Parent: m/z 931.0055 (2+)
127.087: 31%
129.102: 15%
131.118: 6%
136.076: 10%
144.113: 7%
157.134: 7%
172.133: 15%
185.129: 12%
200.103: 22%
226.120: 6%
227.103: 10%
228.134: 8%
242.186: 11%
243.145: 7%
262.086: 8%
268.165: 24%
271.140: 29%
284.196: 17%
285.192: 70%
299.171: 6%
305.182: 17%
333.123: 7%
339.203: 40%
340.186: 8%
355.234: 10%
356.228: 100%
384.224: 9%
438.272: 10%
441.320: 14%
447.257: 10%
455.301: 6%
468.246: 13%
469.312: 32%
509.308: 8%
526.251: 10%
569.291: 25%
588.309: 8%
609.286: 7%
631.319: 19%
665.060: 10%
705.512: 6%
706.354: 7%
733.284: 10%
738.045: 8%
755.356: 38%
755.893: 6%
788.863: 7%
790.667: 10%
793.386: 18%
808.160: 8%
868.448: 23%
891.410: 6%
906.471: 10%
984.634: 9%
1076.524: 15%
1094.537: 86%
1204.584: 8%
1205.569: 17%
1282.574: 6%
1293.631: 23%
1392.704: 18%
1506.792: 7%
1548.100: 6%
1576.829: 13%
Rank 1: IK[+43.0058]AIVAQPEIGETYTGK (good, 90%)
Mods: carbamylation on K2 | Molecular formula: C83H137N21O27 | Calculated monoisotopic mass: 1859.9993 Da | Precursor mass error: -1.5 ppm | Share of listed intensity explained: 69% | Cleavages seen: 10 of 16 | Measured neutral mass: 1859.996 Da
Fragment annotation:
* 129.102 = y1-H2O
* 136.076 = Imm-Y
* 157.134 = AI-CO internal
* 185.129 = AI internal
* 200.103 = AQ internal
* 226.120 = QP internal
* 227.103 = PE internal
* 243.145 = K[+43.0058]A internal
* 268.165 = b2-NH3
* 284.196 = AIV internal
* 285.192 = b2
* 299.171 = VAQ internal
* 305.182 = y3
* 339.203 = b3-NH3
* 340.186 = PEI internal
* 355.234 = AIVA internal
* 356.228 = b3
* 441.320 = a4
* 455.301 = K[+43.0058]AIV internal
* 468.246 = y4
* 469.312 = b4
* 526.251 = PEIGE internal
* 569.291 = y5
* 755.356 = y7
* 868.448 = y8
* 1076.524 = y10-H2O
* 1094.537 = y10
* 1204.584 = y11-H2O
* 1205.569 = y11-NH3
* 1293.631 = y12
* 1392.704 = y13
* 1576.829 = y15

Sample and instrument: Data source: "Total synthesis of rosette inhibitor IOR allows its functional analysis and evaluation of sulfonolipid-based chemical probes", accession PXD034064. Digestion was done with trypsin.